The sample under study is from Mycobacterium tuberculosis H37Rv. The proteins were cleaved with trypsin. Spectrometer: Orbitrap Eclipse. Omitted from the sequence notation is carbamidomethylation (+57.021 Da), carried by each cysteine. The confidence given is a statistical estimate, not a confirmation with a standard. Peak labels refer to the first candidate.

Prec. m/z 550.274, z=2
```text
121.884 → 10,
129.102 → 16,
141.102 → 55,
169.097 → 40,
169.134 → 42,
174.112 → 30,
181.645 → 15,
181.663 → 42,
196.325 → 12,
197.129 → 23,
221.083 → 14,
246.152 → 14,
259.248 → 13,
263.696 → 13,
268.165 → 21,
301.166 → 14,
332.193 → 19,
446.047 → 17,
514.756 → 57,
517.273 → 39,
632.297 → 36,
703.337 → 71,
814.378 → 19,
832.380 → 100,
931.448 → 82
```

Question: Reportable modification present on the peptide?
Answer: Nope.

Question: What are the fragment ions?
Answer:
332.193,y3 +GQK
517.273,y6 +AGG
632.297,y7 +D
703.337,y8 +A
832.380,y9 +E
931.448,y10 +V
514.756,y11²⁺ +P
169.097,b2 +AP
268.165,b3 +V
129.102,y1-H2O
141.102,a2
169.134,int. PV-CO
197.129,int. PV

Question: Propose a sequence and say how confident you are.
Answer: APVEADAGGGQK
Match confidence: 99%
Competing matches: -

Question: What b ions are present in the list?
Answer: b2 and b3.